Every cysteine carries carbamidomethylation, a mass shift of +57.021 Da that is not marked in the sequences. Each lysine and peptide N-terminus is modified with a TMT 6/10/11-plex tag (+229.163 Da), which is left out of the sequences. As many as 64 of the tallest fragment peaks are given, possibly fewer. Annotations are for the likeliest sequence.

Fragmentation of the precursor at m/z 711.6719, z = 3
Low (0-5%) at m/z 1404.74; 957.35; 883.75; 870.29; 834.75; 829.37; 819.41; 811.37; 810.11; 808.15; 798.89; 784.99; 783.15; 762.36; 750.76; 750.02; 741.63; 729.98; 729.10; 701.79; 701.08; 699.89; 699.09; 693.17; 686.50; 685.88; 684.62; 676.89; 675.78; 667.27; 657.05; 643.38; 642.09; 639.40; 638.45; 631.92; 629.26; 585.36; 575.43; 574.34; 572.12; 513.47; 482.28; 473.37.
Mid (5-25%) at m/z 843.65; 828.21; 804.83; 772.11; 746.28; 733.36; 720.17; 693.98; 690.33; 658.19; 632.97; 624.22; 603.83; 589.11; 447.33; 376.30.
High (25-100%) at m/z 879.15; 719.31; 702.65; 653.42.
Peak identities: 642.09 y5+, 729.10 y6+ +S, 828.21 y7+ +V, 513.47 b3+ +GIL, 733.36 b5+ +GY, 603.83 b9++, 653.42 b10++ +V, 1404.74 b11+ +V, 702.65 b11++, 746.28 b12++ +S, 957.35 b15++ +CDF, 624.22 y5-H2O+, 729.98 y6+ iso1, 829.37 y7+ iso1
Candidate: GILGYTEDQVVSCDFNS [high, 90%]
PTMs: only the fixed ones | Mass error: +0.2 ppm | Share of listed intensity explained: 29% | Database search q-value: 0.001 | Cleavage: one end was not made by the enzyme | Residues whose order the peaks leave open: G1-L3, G4-Y5, T6-Q9, C13-F15, N16-S17

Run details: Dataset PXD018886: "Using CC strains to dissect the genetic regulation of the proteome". The sample material stems from Mus musculus. Sample conditions: material: liver; strain: Collaborative Cross inbred strains (mixed); mixed: 10 Collaborative Cross mice of both sexes plus pooled reference channel. Peptides were produced with trypsin as the protease. Run on Orbitrap Fusion Lumos, fragmented with CID. Expect fragment mass errors of up to 0.5 m/z.